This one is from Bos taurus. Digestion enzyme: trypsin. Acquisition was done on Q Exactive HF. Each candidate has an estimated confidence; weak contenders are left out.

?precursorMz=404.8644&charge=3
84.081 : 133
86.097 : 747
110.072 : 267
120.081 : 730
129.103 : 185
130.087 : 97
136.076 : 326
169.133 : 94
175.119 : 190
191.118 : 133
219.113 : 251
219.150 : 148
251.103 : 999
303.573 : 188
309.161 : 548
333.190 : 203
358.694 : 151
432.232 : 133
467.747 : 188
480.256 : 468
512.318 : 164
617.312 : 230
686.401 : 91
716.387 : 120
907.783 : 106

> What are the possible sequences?
DYAFVHFASR [0.99]

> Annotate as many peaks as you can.
| m/z | ion |
|---|---|
| 175.119 | y1 |
| 333.190 | y3 |
| 480.256 | y4 |
| 617.312 | y5 |
| 309.161 | y5^2 |
| 716.387 | y6 |
| 358.694 | y6^2 |
| 432.232 | y7^2 |
| 467.747 | y8^2 |
| 251.103 | a2 |
| 191.118 | internal-AF-CO |
| 219.113 | internal-AF |
| 110.072 | imm(H) |
| 120.081 | imm(F) |
| 136.076 | imm(Y) |

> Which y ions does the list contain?
y1, y3, y4, y5, y6, y7 and y8.

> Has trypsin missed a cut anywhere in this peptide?
Zero missed sites.

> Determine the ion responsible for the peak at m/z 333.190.
m/z 333.190 represents y3, namely the last 3 residues (ASR), charge 1+.